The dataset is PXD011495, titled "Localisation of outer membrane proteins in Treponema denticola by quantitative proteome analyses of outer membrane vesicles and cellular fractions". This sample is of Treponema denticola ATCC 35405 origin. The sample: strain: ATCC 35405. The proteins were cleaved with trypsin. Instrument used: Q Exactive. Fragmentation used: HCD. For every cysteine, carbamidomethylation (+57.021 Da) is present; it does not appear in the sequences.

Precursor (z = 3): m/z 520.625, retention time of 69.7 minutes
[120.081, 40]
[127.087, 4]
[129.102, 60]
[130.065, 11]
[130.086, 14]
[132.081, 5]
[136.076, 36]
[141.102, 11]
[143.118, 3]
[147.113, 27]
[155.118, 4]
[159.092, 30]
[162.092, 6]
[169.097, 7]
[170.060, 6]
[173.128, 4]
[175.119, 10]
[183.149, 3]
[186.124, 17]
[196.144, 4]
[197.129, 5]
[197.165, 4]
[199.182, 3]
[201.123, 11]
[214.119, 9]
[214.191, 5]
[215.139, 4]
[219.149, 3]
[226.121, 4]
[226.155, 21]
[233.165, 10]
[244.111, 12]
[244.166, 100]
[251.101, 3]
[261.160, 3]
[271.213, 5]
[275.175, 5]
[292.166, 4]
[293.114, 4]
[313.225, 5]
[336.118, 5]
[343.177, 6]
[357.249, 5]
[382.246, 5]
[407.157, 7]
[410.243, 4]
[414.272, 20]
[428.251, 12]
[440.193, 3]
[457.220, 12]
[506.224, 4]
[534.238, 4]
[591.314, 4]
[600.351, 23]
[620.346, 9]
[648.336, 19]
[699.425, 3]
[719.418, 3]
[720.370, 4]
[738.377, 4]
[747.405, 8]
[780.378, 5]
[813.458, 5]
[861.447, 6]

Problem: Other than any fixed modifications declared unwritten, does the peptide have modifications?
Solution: No, there is none to report.

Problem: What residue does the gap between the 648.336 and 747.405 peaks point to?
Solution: Subtraction gives 99.069, which matches the residue mass of valine (V) (99.068).

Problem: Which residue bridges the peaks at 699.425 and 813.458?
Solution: Observed difference: 114.033. Matching residue: asparagine (N). Residue mass: 114.043.

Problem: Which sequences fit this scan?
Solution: KIADYGVNVWGLPK
Confidence in the match: almost certain
Not ruled out: none in contention

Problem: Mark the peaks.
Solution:
244.166 → y2
129.102 → y1-H2O
136.076 → imm. Y
159.092 → imm. W
147.113 → y1
600.351 → y5
226.155 → y2-H2O
414.272 → y4
648.336 → b6
186.124 → internal VN-CO
130.086 → y1-NH3
457.220 → internal NVWG
428.251 → b4
244.111 → internal WG
214.119 → internal VN
747.405 → b7
407.157 → internal ADYG
861.447 → b8
343.177 → internal VWG
813.458 → y7
357.249 → y3
336.118 → internal DYG
214.191 → a2
313.225 → b3
591.314 → b5
292.166 → y5-NH3^2
410.243 → b4-H2O
699.425 → y6